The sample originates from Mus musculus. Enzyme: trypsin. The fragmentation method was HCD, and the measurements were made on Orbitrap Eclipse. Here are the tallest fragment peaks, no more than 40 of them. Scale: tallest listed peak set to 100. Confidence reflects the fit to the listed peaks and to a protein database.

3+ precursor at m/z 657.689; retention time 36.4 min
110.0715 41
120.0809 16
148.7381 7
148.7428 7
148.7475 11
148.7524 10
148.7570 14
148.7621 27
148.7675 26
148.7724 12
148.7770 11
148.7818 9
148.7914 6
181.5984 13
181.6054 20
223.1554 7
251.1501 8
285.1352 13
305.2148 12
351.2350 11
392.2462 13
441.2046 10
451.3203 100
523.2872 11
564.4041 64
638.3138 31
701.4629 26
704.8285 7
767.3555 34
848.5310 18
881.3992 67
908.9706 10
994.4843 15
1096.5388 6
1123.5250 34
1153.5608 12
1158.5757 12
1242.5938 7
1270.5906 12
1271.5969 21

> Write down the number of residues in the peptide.
It contains 11 residues.

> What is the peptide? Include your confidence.
1. (+304.21)-SMDENLEFHIK(+304.21) (confidence 99%)

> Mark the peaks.
Imm-H 110.07
Imm-F 120.08
HI-CO internal 223.16
HI internal 251.15
FH internal 285.14
tag ion 305.21
y3++ 351.24
b1 392.25
y1 451.32
b2 523.29
y2 564.40
b3 638.31
y3 701.46
b4 767.36
y4 848.53
b5 881.40
b6 994.48
b7 1123.53
a8 1242.59
b8 1270.59